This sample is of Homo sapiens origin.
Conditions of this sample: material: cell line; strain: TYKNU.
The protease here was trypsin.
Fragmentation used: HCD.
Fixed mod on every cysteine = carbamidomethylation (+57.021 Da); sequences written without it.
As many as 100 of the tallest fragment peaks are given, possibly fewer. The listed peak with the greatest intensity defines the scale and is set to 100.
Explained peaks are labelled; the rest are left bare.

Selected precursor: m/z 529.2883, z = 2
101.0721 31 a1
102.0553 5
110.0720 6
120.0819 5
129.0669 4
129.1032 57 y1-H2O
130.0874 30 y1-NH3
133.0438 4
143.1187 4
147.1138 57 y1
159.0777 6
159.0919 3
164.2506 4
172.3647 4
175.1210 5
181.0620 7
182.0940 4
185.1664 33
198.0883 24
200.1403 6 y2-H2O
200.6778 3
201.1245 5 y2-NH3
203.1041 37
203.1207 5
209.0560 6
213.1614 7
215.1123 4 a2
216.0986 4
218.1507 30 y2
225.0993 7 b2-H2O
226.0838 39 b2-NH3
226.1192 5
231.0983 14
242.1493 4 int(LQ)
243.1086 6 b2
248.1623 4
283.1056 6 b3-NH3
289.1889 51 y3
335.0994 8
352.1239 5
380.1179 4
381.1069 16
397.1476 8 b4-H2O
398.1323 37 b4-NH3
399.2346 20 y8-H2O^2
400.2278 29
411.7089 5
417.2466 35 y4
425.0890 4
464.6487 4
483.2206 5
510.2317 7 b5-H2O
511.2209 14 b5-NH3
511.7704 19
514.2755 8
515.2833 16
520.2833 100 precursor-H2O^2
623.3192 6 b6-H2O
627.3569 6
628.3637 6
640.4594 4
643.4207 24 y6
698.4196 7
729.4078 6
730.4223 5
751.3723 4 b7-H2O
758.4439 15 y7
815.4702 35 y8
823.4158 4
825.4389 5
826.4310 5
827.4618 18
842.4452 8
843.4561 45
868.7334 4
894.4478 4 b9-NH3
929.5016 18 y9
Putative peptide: QNGDLLQAAK
Conf.: 0.99
Also possible: -
Formula: C44H76N14O16
Calculated mass: 1056.5564 Da
Precursor mass error: +5.4 ppm
Explained intensity: 60%
Protein's organism: Homo sapiens
Residues the ladder does not order: none